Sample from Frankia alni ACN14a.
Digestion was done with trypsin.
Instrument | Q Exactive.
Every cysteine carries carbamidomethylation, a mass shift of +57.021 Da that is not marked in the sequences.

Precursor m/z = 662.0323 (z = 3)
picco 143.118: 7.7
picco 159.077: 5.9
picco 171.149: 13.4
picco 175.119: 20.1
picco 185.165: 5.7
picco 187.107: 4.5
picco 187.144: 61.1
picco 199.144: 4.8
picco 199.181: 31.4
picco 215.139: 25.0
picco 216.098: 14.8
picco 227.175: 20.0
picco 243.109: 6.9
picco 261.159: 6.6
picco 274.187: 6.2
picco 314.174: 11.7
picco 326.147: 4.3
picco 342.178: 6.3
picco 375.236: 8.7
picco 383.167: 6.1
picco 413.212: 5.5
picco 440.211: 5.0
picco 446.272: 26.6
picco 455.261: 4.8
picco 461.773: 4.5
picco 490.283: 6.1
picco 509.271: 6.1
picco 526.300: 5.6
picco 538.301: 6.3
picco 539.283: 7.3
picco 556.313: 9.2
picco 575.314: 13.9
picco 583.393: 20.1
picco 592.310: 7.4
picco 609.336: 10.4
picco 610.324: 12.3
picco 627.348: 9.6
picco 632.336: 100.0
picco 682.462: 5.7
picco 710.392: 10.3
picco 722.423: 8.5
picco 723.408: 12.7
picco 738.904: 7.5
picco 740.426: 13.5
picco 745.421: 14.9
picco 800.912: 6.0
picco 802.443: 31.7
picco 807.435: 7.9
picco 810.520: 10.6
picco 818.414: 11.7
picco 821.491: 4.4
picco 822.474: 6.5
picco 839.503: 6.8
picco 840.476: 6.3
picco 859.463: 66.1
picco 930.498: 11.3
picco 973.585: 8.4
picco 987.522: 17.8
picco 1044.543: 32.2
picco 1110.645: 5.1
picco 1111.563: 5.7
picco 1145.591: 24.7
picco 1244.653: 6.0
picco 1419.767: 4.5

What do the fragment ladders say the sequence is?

The precursor at m/z 662.0323 with charge 3+ has a neutral mass of 1983.075 Da.

Take water plus a proton (19.018) as the start and read the y series from the C-terminus:
y1 175.119: +156.101 = R
y2 274.187: +99.068 = V
y3 375.236: +101.049 = T
y4 446.272: +71.036 = A
y5 575.314: +129.042 = E
y6 632.336: +57.022 = G
y7 745.421: +113.085 = L/I
y8 802.443: +57.022 = G
y9 859.463: +57.020 = G
y10 930.498: +71.035 = A
y11 987.522: +57.024 = G
y12 1044.543: +57.021 = G
y13 1145.591: +101.048 = T
y14 1244.653: +99.062 = V
What remains between the final y ion and the whole peptide (MH+)? 739.43 = a stretch of undetermined residues

b ladder, read from the N-terminal end, beginning with a proton (1.007):
b2 215.139: +214.132 = a gap (could be L/I + T, in either order)
b(n) 556.313: +341.174 = a stretch of undetermined residues
b(n) 627.348: +71.035 = A
b(n) 740.426: +113.078 = L/I
b(n) 839.503: +99.077 = V

What the steps support is <gap 214.132><gap 341.174>ALVTGGAGGLGEATVR; they leave the rest open. Each L may be isoleucine.

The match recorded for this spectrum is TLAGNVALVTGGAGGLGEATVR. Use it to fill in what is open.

Gap 214.132 -> TL (214.132)
Gap 341.174 -> AGNV (341.170)
The peptide's calculated mass is 1983.075 Da.

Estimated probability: 0.99
Peak assignments:
175.119,y1
274.187,y2
375.236,y3
446.272,y4
575.314,y5
632.336,y6
745.421,y7
802.443,y8
859.463,y9
930.498,y10
987.522,y11
1044.543,y12
1145.591,y13
1244.653,y14
215.139,b2
556.313,b6
627.348,b7
740.426,b8
839.503,b9
440.211,b5-NH3
538.301,b6-H2O
539.283,b6-NH3
609.336,b7-H2O
610.324,b7-NH3
722.423,b8-H2O
723.408,b8-NH3
821.491,b9-H2O
822.474,b9-NH3
187.144,a2
159.077,int TG
216.098,int TGG
243.109,int AGN
342.178,int AGNV